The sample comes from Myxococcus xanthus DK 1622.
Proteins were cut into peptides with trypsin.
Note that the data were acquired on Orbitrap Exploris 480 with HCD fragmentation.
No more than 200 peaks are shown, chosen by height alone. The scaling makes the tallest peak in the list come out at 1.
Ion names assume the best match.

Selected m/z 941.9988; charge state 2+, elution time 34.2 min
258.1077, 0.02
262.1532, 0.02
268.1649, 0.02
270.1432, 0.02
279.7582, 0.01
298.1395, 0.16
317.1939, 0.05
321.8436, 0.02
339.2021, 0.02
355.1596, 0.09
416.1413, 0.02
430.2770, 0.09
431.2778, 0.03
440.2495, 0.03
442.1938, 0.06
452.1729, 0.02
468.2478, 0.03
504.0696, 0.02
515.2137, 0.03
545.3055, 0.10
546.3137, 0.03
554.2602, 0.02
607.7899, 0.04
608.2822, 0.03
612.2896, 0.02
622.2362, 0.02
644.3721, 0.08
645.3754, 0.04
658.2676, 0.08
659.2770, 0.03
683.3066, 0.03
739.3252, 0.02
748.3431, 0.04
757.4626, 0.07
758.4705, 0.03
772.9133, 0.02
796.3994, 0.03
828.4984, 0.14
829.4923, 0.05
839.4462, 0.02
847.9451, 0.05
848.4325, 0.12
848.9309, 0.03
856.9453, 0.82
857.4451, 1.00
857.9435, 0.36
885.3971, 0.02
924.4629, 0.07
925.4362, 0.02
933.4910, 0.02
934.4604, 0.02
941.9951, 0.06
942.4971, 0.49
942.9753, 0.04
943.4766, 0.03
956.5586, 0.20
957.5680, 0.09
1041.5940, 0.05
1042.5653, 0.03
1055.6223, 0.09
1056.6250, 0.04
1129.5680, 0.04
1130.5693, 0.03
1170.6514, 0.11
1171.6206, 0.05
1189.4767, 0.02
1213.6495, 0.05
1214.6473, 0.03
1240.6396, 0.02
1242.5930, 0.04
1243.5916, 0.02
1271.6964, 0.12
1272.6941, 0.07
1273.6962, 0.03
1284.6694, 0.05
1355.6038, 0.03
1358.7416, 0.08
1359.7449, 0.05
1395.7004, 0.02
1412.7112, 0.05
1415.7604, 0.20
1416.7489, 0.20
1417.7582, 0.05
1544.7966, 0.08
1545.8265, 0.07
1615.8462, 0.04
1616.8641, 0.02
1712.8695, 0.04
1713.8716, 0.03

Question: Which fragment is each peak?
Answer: y3 +AAR 317.1939 | y4 +L 430.2770 | y5 +D 545.3055 | y6 +V 644.3721 | y7 +L 757.4626 | y8 +A 828.4984 | y9 +Q 956.5586 | y10 +V 1055.6223 | y11 +D 1170.6514 | y12 +T 1271.6964 | y13 +S 1358.7416 | y14 +G 1415.7604 | y15 +E 1544.7966 | y15++ 772.9133 | y16 +A 1615.8462 | y17 +P 1712.8695 | y17++ 856.9453 | b3 +GIP 268.1649 | b4 +A 339.2021 | b5 +E 468.2478 | b7 +GS 612.2896 | y17-H2O++ 847.9451 | y17-NH3++ 848.4325 | a5 440.2495 | prec-NH3++ 933.4910 | prec++ 941.9951 | int AEG 258.1077 | int PAE 298.1395 | int PAEG 355.1596 | int PAEGS 442.1938 | y4 isotope 431.2778 | y5 isotope 546.3137 | y6 isotope 645.3754 | y7 isotope 758.4705 | y17-NH3++ isotope 848.9309 | y17++ isotope 857.4451 | y17++ 2nd isotope 857.9435 | y9 isotope 957.5680 | y10 isotope 1056.6250 | y12 isotope 1272.6941 | y12 2nd isotope 1273.6962 | y13 isotope 1359.7449 | y17 isotope 1713.8716

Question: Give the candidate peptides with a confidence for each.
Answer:
* GIPAEGSTDVQALVDLAAR	very strong

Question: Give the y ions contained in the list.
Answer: y3, y4, y5, y6, y7, y8, y9, y10, y11, y12, y13, y14, y15, y16 and y17.

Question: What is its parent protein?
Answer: UDP-N-acetylmuramate:L-alanyl-gamma-D-glutamyl-meso-diaminopimelate ligase (mpl, Q1DB17), residues 421 to 439.